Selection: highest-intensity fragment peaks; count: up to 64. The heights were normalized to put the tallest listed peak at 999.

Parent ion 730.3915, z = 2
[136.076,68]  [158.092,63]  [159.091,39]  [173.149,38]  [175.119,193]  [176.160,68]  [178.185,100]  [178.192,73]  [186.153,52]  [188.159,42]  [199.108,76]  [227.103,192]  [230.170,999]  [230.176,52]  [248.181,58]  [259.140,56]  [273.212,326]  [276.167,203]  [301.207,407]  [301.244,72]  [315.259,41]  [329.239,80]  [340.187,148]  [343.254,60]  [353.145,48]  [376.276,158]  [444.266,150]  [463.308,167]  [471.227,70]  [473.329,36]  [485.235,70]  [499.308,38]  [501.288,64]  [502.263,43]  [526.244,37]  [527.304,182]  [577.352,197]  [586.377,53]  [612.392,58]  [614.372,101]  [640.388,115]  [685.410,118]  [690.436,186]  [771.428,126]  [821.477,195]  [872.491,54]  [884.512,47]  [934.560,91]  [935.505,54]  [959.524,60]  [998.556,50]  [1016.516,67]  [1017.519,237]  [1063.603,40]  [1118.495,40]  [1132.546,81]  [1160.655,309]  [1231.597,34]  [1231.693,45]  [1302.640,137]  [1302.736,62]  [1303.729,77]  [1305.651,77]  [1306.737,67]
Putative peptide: [TMT6plex]-VDGIAWSPETR, very high, 99%
Mods: a TMT 6/10/11-plex tag on the N-terminus
Chemical formula: C62[13C]4H103N16[15N]O20
Error: +1.0 ppm
Intensity explained: 32%
Bond coverage: 8 of 10
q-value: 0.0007
From protein: Nucleoporin Nup37 (NUP37, Q8NFH4)
Position in protein: 75-85
Measured neutral mass: 1458.768 Da
Order not shown by the fragments: W6-S7, P8-E9
Fragment annotation:
158.092	y(1)-NH3
159.091	imm W
175.119	y(1)
230.170	whole tag
259.140	y(2)-NH3
276.167	y(2)
301.244	a(1)
329.239	b(1)
444.266	b(2)
485.235	y(4)-NH3
501.288	b(3)
502.263	y(4)
586.377	a(4)
614.372	b(4)
685.410	b(5)
1016.516	y(9)
Probable co-eluting peptide: [TMT6plex]-APEIMLNSK[TMT6plex] (2+), giving y(1) 376.276, y(2) 463.308, b(3) 527.304, y(3) 577.352, b(4) 640.388, y(4) 690.436, b(5) 771.428, y(5) 821.477, b(6) 884.512, y(6) 934.560, b(7) 998.556, y(7) 1063.603, y(8) 1160.655

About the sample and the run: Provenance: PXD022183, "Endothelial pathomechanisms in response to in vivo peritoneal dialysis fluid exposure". Sample origin: Homo sapiens. For digestion, trypsin was used. Spectra were recorded on Q Exactive using HCD fragmentation.